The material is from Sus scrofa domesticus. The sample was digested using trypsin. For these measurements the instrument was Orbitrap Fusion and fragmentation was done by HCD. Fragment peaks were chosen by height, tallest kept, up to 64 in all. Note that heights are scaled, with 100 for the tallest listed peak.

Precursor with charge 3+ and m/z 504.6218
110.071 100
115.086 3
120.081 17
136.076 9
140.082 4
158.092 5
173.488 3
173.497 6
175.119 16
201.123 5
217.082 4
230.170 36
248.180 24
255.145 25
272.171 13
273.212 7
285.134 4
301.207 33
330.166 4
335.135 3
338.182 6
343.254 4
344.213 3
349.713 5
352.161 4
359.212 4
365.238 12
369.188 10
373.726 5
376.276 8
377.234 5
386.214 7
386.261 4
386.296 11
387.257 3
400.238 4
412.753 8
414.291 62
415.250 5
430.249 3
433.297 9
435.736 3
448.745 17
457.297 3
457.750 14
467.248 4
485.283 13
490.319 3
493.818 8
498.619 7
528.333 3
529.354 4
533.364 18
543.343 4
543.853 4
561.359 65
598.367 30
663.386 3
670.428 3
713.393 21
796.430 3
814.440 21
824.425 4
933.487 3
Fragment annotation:
- y1 +R, 175.119
- y2 +P, 272.171
- y3 +N, 386.214
- y4 +V, 485.283
- y5 +L, 598.367
- y6 +D, 713.393
- y7 +T, 814.440
- b1 +[+229.1629]-A, 301.207
- b2 +L, 414.291
- b3 +F, 561.359
- b4^2+ +H, 349.713
- b5^2+ +T, 400.238
- b6^2+ +D, 457.750
- y1-NH3, 158.092
- y2-NH3, 255.145
- y3-NH3, 369.188
- y7-H2O, 796.430
- y8-H2O, 933.487
- y8-H2O^2+, 467.248
- b6-H2O^2+, 448.745
- a1, 273.212
- a2, 386.296
- a3, 533.364
- prec-H2O^3+, 498.619
- int(TD), 217.082
- int(FH), 285.134
- int(TDL), 330.166
- immonium H, 110.071
- immonium F, 120.081
- tag ion, 230.170
Putative peptide: [+229.1629]-ALFHTDLVNPR
Posterior probability: 99%
Formula: C66[13C]4H111N18[15N]O18
Calculated monoisotopic mass: 1510.8459 Da
Matched intensity: 76%
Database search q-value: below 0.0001